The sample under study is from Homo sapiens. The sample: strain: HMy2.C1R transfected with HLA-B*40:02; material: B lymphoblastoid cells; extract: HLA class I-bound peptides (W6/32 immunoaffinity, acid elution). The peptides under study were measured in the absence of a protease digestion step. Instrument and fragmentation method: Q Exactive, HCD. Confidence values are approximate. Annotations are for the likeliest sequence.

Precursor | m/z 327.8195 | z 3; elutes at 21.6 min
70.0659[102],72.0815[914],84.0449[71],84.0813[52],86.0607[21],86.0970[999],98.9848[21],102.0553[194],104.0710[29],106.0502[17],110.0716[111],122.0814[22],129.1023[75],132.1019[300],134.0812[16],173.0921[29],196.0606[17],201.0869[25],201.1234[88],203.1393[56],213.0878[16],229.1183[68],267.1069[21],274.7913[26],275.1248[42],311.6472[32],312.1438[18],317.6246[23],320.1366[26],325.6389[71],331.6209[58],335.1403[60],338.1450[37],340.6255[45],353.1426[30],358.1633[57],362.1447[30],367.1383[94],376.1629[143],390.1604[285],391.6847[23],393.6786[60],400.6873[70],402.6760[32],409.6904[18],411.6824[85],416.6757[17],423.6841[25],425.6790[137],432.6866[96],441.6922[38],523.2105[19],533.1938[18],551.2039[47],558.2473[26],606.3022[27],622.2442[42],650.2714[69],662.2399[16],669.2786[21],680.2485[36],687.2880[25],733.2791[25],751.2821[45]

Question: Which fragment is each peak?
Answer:
- 132.1019: y1 +L
- 203.1393: y2 +A
- 606.3022: y5 +HHE
- 441.6922: y7^2 +EM(ox)
- 229.1183: b2 +VE
- 650.2714: b5 +M(ox)HH
- 325.6389: b5^2
- 390.1604: b6^2 +E
- 425.6790: b7^2 +A
- 409.6904: y7-CH4SO^2
- 432.6866: y7-H2O^2
- 416.6757: b7-H2O^2
- 201.1234: a2
- 173.0921: int(EA-CO)
- 201.0869: int(EA)
- 267.1069: int(HE)
- 275.1248: int(HH)
- 320.1366: int(HEA-H2O)
- 338.1450: int(HEA)
- 551.2039: int(EM(ox)HH)
- 72.0815: imm. V
- 84.0449: imm. E-H2O
- 86.0970: imm. L/I
- 102.0553: imm. E
- 110.0716: imm. H

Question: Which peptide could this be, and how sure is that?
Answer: VEM(ox)HHEAL (good); alternatively YEEEEVAI (speculative)

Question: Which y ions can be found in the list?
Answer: y1, y2, y5 and y7.

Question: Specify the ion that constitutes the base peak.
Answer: Assignment for m/z 86.0970: imm. L/I, i.e. the immonium ion of leucine or isoleucine.

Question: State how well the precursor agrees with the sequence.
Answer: The calculated m/z equals 327.8201; accordingly, the error equals -1.9 ppm.

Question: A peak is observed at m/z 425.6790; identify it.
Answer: The signal at m/z 425.6790 is annotated b7^2: the first 7 residues (VEMHHEA), charge 2+.